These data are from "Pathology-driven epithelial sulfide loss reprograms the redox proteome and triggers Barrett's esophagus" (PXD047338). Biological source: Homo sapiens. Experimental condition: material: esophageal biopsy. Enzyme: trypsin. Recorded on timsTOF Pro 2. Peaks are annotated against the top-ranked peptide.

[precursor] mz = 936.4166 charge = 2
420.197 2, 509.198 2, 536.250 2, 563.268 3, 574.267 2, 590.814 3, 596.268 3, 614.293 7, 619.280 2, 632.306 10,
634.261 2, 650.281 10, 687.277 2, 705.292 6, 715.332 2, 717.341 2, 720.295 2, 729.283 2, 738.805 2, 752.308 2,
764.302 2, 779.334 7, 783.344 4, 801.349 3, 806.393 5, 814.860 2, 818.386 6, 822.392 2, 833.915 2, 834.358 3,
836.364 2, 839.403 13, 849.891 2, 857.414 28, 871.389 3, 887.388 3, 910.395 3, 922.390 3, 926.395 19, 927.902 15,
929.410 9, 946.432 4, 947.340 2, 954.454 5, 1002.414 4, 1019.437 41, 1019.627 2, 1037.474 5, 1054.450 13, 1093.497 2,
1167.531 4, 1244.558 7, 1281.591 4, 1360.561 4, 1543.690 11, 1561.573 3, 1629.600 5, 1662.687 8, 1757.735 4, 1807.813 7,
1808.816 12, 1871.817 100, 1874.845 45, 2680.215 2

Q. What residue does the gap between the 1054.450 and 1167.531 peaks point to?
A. Observed 113.081, residue mass 113.084, matched to leucine or isoleucine (L/I).

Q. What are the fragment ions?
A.
y4+	536.250
y5+	650.281
b6-H2O+	687.277
b6+	705.292
y6-CH4SO+	715.332
y6+	779.334
b7-NH3+	801.349
b7+	818.386
y13++	836.364
y7+	926.395
p-NH3++	927.902
b8-NH3+	929.410
b8+	946.432
y8+	1054.450
b9+	1093.497
y9+	1167.531
y10+	1281.591
p+	1871.817

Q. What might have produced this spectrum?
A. ISENM[+15.9949]NLQFENQM[+15.9949]NK
Confidence: 0.99

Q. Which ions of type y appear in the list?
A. y4, y5, y6, y7, y8, y9, y10 and y13.

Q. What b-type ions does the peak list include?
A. b6, b7, b8 and b9.

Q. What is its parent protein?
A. Cell division cycle and apoptosis regulator protein 1 (CCAR1, Q8IX12), residues 1099 to 1113.

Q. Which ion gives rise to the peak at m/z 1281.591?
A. The peak at m/z 1281.591 is y10+: the last 10 residues (NLQFENQMNK), charge 1+.